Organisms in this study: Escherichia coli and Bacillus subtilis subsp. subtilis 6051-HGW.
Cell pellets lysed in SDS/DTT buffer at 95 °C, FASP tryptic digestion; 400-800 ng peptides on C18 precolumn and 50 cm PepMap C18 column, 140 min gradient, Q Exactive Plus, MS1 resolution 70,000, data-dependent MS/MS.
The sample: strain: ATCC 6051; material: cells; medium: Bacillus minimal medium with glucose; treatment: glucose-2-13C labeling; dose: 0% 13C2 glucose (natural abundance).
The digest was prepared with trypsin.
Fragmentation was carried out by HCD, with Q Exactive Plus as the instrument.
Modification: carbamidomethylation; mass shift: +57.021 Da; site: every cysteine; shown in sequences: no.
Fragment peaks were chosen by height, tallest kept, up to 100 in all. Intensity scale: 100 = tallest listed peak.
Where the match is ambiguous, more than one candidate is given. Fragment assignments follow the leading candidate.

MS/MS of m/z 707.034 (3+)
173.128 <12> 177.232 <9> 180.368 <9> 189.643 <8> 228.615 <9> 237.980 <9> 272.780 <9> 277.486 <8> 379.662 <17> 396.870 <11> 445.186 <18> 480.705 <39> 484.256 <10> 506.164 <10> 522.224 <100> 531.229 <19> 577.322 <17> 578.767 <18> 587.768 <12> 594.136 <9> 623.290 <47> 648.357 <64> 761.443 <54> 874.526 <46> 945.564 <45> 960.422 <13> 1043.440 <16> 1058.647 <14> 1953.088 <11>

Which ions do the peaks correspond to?
379.662 [b(6)^2+]; 445.186 [b(7)^2+]; 480.705 [b(8)^2+]; 522.224 [b(9)-H2O^2+]; 531.229 [b(9)^2+]; 577.322 [y(5)]; 578.767 [b(10)-H2O^2+]; 587.768 [b(10)^2+]; 623.290 [b(11)^2+]; 648.357 [y(6)]; 761.443 [y(7)]; 874.526 [y(8)]; 945.564 [y(9)]; 1043.440 [b(9)-H2O]; 1058.647 [y(10)]

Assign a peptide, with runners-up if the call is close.
DRHADYMATLALIATSIEK
Certainty: confident